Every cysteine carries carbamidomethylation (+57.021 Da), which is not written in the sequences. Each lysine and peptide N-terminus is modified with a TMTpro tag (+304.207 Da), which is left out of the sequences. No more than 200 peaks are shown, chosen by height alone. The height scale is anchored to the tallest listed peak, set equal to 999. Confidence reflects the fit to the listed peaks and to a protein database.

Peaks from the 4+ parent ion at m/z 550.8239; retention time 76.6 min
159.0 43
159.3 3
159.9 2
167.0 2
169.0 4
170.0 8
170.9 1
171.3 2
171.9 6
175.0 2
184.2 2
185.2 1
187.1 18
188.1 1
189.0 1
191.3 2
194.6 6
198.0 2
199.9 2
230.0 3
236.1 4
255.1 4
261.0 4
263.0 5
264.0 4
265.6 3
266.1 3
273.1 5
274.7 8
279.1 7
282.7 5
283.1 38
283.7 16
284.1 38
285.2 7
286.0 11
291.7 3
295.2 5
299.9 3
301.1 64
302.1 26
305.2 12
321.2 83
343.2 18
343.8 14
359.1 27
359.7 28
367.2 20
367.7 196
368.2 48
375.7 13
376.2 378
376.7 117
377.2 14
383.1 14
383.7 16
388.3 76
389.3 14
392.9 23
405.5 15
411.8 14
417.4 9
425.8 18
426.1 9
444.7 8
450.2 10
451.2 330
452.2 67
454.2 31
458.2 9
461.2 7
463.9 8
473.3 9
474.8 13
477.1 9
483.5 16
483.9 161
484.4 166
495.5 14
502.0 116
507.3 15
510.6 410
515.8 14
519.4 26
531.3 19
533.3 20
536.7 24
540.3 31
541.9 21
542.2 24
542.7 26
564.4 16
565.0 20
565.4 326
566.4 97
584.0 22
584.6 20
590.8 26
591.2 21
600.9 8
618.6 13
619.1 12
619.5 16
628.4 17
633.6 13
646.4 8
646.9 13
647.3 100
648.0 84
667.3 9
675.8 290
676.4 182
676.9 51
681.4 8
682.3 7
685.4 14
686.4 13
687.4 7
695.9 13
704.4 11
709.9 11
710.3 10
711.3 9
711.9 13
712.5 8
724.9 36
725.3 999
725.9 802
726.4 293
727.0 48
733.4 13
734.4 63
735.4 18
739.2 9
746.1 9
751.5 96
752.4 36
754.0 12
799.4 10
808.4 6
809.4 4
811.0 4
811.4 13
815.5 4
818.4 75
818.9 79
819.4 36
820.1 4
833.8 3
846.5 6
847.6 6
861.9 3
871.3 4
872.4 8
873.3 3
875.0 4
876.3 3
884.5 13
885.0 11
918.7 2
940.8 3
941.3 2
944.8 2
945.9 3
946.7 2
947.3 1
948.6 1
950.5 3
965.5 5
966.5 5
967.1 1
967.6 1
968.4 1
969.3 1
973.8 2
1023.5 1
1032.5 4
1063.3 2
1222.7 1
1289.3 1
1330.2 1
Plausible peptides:
1. IPIHGGTEALGVWNK, secure
Chemical formula: C89[13C]14H164N22[15N]4O26 | Monoisotopic mass: 2199.2661 Da | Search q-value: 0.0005 | Protein match: Penicillin amidase (KY5_7669c, A0A291QME1) | Residues: 698-712 | Organism: Streptomyces formicae | Order taken from the database: I1-A9
Marked peaks: y1 = 451.2 | y2 = 565.4 | y3 = 751.5 | y3++ = 376.2 | y5++ = 454.2 | y6++ = 510.6 | b9++ = 590.8 | b10++ = 647.3 | b11++ = 675.8 | b12++ = 725.3 | b13++ = 818.4 | y3-NH3 = 734.4 | imm. W = 159.0 | y1 iso1 = 452.2 | y2 iso1 = 566.4 | y3-NH3 iso1 = 735.4 | y3 iso1 = 752.4

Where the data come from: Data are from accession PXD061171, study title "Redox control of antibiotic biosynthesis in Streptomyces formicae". The sample under study is from Streptomyces formicae. Conditions of this sample: material: whole-cell biomass; medium: SFM agar; time: 5 days growth. Proteolysis was carried out with trypsin. Instrument: Orbitrap Eclipse (fragmentation by CID). The fragment scans are low resolution (about ±0.5 m/z).